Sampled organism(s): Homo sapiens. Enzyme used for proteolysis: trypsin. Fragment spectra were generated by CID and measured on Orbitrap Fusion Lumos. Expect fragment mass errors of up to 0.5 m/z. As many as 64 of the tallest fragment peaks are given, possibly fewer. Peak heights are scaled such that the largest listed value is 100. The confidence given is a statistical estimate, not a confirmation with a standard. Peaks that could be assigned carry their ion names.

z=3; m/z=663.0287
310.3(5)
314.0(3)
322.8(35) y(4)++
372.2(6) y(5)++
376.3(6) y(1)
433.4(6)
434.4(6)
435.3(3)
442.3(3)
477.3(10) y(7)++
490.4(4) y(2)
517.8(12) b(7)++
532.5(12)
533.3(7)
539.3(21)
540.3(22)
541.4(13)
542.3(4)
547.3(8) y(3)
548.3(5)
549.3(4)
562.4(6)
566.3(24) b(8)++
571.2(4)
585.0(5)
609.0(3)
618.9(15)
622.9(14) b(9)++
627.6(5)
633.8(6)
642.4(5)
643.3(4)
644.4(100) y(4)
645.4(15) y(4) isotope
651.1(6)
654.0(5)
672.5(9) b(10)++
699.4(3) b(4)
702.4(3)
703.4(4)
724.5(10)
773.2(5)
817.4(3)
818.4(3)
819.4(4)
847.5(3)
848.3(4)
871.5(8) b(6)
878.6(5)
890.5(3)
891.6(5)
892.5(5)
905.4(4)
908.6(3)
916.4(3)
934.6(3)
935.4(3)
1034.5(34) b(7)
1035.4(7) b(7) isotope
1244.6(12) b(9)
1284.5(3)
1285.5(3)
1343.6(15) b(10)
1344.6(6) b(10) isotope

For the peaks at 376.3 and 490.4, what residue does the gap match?
The spacing of 114.1 matches asparagine (N), whose residue mass is 114.0.

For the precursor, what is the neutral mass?
The calculation (m/z − 1.00728) × 3 returns 1986.064 Da.

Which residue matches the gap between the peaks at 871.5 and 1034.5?
Measured gap 163.0 versus residue mass 163.1: a match to tyrosine (Y).

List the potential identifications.
1. [TMT6plex]-EGPWGDYPLVPGNK[TMT6plex], 0.99

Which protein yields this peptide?
Putative phospholipase B-like 2 (PLBD2, Q8NHP8), residues 283 to 296.

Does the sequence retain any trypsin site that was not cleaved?
No site was missed.

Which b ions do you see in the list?
b4, b6, b7, b8, b9 and b10.

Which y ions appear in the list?
y1, y2, y3, y4, y5 and y7.